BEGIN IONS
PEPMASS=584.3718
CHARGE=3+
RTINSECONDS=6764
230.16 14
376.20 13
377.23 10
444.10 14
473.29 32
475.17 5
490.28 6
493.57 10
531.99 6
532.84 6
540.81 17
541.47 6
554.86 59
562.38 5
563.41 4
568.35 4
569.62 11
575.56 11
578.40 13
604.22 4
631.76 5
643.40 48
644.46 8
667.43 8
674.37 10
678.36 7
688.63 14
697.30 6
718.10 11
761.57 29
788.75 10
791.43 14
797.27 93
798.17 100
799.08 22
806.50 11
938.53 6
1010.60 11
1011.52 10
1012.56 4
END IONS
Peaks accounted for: 376.20 y1, 473.29 b5 2+, 475.17 b3, 554.86 b6 2+, 578.40 precursor-H2O 3+, 631.76 b8 2+, 643.40 y4, 644.46 y4 13C, 667.43 y8 2+, 688.63 b9 2+, 718.10 y9 2+, 806.50 y5
Peptide matches:
1. [TMT6plex]-STGLK[TMT6plex]YPGIK[TMT6plex] [99%]
Mods: a TMT 6/10/11-plex tag on the N-terminus, a TMT 6/10/11-plex tag on K5 and a TMT 6/10/11-plex tag on K10 | Chemical formula: C73[13C]12H142N15[15N]3O20 | Error: -1.5 ppm | Share of listed intensity explained: 33% | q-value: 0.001 | Specificity: one end was not made by the enzyme

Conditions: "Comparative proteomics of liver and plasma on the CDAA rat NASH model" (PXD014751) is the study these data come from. This sample is of Rattus norvegicus origin. Sample details: strain: Han Wistar (RjHan:WI); time: 12 weeks on diet; diet: CDAA and CSAA animals mixed in one TMT plex. Digested with trypsin. Fragmentation: CID; instrument: Orbitrap Fusion Lumos. The fragment scans are low resolution (about ±0.5 m/z).